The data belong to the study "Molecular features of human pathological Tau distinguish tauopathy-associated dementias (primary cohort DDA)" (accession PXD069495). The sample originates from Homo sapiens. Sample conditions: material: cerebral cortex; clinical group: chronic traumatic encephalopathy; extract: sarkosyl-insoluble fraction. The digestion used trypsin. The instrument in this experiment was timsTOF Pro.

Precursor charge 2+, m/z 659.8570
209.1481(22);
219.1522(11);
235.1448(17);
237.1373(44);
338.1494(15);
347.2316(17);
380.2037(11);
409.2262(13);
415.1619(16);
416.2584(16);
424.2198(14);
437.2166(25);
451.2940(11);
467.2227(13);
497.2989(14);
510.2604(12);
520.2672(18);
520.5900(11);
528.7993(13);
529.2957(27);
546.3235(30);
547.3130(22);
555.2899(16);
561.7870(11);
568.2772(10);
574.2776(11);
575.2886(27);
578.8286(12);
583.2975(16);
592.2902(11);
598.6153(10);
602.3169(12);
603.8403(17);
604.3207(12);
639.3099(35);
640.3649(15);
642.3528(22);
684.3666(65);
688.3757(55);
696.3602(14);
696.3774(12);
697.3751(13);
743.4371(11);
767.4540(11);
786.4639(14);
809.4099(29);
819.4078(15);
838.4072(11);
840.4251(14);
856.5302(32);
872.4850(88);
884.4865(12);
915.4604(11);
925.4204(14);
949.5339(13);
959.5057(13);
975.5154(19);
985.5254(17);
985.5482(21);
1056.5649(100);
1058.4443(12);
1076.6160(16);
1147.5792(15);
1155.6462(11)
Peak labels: y3 +VTK 347.2316 | y5 +EA 547.3130 | y6 +H 684.3666 | y8 +SI 884.4865 | y9 +T 985.5254 | y10 +A 1056.5649 | y11 +V 1155.6462 | y5-H2O 529.2957 | y10-NH3^2 520.2672 | a2 235.1448 | int(HEA) 338.1494 | int(HEAV) 437.2166 | int(SIHE) 467.2227
Match: YVATSIHEAVTK
Assignment confidence: 99%
Modifications: none | Molecular formula: C59H95N15O19 | Monoisotopic mass: 1317.6929 Da | Precursor mass error: +5.0 ppm | Intensity explained: 28% | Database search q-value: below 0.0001 | Protein match: Aspartate aminotransferase, cytoplasmic (GOT1, P17174) | Position in protein: 400-411 | Protein's organism: Homo sapiens | Measured neutral mass: 1317.699 Da | Specificity: one end was not made by the enzyme